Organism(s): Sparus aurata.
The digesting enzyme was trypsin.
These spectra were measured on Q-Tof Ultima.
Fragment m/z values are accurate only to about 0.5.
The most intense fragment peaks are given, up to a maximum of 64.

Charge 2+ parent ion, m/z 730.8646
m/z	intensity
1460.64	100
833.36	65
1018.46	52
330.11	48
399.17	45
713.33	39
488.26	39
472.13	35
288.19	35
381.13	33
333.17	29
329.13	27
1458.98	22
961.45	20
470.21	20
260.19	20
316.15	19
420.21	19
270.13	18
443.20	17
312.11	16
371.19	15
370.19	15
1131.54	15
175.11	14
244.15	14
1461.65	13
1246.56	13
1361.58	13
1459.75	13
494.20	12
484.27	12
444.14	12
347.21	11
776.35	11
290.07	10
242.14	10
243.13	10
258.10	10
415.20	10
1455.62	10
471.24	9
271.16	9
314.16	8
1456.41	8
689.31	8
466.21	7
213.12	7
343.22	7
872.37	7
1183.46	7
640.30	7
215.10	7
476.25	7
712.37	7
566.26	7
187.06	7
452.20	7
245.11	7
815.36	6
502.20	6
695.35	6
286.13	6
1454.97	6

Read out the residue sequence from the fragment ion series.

Neutral precursor mass: 1459.715 Da, from m/z 730.8646 at charge 2+.

y ladder, starting at 19.018 for water plus a proton, read from the C-terminus:
y2 260.19: +241.17 = a mass that would fit K/Q + L/I
y3 347.21: +87.02 = S
y4 476.25: +129.04 = E
y? 776.35: +300.10 = a mass that would fit H + Y, or N + W
y? 833.36: +57.01 = G
y? 961.45: +128.09 = K/Q
y? 1018.46: +57.01 = G
y? 1131.54: +113.08 = L/I
y? 1246.56: +115.02 = D
y? 1361.58: +115.02 = D
The last y ion falls 99.14 short of MH+, which corresponds to V

b ladder as read from the N-terminus, with a proton (1.007) as the base:
b2 215.10: +214.09 = a mass that would fit D + V, or L/I + T
b3 330.11: +115.01 = D
b4 443.20: +113.09 = L/I

Putting the steps together: VDDLG(K/Q)G[300.10]ES[241.17]. This is not a full sequence. Any L could be I.

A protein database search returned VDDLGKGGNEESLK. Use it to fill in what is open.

300.10 Da is GNE, whose residues add up to 300.107.
241.17 Da is LK, whose residues add up to 241.179.
Whole peptide: calculated 1459.715 Da, measured 1459.715.

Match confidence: secure
Fragment ions: 187.06 a2, 215.10 b2, 242.14 y2-H2O, 260.19 y2, 312.11 b3-H2O, 329.13 y3-H2O, 330.11 b3, 343.22 b7 2+, 347.21 y3, 415.20 a4, 443.20 b4, 472.13 a5 or y9-H2O 2+, 476.25 y4, 566.26 y11 2+, 776.35 y7, 815.36 y8-H2O, 833.36 y8, 961.45 y9, 1018.46 y10, 1131.54 y11, 1183.46 b12-H2O, 1246.56 y12, 1361.58 y13